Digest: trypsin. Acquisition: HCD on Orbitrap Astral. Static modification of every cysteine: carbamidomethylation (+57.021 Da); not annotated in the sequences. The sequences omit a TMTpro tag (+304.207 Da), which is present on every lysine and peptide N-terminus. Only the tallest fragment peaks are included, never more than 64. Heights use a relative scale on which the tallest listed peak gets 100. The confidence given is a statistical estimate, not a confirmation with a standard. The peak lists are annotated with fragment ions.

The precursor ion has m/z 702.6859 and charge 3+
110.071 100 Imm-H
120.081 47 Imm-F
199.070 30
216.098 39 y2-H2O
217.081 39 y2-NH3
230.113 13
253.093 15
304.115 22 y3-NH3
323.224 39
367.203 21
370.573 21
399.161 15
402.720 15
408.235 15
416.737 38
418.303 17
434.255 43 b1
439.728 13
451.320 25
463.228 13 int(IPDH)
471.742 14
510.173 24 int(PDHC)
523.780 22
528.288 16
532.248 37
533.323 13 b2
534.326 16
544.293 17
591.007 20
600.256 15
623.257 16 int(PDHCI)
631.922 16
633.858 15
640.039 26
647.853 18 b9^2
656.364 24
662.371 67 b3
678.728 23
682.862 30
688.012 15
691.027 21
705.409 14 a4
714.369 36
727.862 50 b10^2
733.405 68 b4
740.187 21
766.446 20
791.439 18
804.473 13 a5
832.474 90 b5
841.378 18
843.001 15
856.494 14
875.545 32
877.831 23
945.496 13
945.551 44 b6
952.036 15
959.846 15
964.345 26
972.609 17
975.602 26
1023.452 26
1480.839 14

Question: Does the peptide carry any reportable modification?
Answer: No, none.

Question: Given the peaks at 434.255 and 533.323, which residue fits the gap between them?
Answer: Gap of 99.068 observed, consistent with residue mass 99.068 for valine (V).

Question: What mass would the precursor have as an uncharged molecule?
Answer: 2105.036 Da, where the mass equals 3 times (m/z − 1.00728).

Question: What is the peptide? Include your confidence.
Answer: EVEAVIPDHCIFASNT [0.99]

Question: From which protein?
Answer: Trifunctional enzyme subunit alpha, mitochondrial (HADHA, P40939), residues 461 to 476.

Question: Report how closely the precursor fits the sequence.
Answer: Calc. m/z 702.6881, error -3.1 ppm.

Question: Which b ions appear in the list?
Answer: b1, b2, b3, b4, b5, b6, b9 and b10.